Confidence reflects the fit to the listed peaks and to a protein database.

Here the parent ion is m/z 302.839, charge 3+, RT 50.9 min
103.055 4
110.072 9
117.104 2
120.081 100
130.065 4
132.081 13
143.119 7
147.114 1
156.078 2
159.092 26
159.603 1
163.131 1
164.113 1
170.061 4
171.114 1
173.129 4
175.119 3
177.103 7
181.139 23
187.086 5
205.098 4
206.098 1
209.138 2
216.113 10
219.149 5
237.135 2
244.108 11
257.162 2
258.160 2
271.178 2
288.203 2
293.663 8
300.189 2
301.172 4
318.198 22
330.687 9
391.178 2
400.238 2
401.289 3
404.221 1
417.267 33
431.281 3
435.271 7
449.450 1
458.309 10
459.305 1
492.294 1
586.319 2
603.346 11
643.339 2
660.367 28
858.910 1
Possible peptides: {"VFGWVHR[Label:13C(6)]": "almost certain"}
PTMs: a heavy SILAC label on R7
Molecular formula: C38[13C]6H61N13O8
Calculated mass: 905.4967 Da
Matched intensity: 79%
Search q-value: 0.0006
From protein: Asparagine--tRNA ligase, cytoplasmic (NARS1, O43776)
Protein positions: 130-136
Organism: Homo sapiens
Neutral mass: 905.495 Da
Assignments:
110.072 → imm H
120.081 → imm F
159.092 → imm W
159.603 → y2++
164.113 → y1-NH3
177.103 → internal-FG-CO
181.139 → y1
205.098 → internal-FG
206.098 → internal-FG isotope
209.138 → y3++
216.113 → internal-GW-CO
219.149 → a2
237.135 → internal-VH
244.108 → internal-GW
293.663 → y4-NH3++
300.189 → y2-H2O
301.172 → y2-NH3
318.198 → y2
330.687 → y5++
391.178 → internal-FGW
400.238 → y3-NH3
404.221 → y6++
417.267 → y3
586.319 → y4-NH3
603.346 → y4
643.339 → y5-NH3
660.367 → y5

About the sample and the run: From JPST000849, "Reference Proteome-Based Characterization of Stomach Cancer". Species sampled: Homo sapiens. Sample details: strain: SNU-1; material: cells; health: stomach cancer; fraction: fraction 7. Enzymatic digestion was performed using trypsin. Instrument used: Q Exactive. Fragmentation used: HCD.